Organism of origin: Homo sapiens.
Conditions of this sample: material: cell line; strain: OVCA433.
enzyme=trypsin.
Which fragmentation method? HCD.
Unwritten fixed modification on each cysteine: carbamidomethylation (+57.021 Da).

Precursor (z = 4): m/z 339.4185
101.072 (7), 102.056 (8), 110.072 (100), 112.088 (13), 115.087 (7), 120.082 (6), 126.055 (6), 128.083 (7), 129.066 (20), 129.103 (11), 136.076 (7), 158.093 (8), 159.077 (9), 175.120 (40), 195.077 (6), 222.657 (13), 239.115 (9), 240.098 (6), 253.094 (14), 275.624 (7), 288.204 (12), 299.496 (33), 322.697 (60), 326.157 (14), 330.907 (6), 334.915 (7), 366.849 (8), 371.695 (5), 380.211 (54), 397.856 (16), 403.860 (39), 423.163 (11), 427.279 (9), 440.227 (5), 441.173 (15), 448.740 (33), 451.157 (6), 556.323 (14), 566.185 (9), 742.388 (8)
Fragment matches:
y(1) +R 175.120
y(2) +L 288.204
y(3)²⁺ +R 222.657
y(5)²⁺ +AE 322.697
y(6)²⁺ +D 380.211
y(7)²⁺ +H 448.740
y(7)³⁺ 299.496
y(9)³⁺ +SD 366.849
y(1)-NH3 158.093
y(3)-NH3 427.279
y(4)-NH3 556.323
y(6)-NH3 742.388
y(6)-NH3²⁺ 371.695
y(7)-NH3²⁺ 440.227
b(2)-H2O 239.115
b(2)-NH3 240.098
b(4)-H2O 441.173
a(1) 101.072
prec-H2O⁴⁺ 334.915
internal-DH 253.094
imm(E) 102.056
imm(H) 110.072
imm(R-NH3) 112.088
Rank 1: QQSDHDAERLR, 99%
Molecular formula: C53H87N21O21
Monoisotopic mass: 1353.6385 Da
Share of listed intensity explained: 72%
Bond coverage: 7 of 10
Precursor neutral mass: 1353.645 Da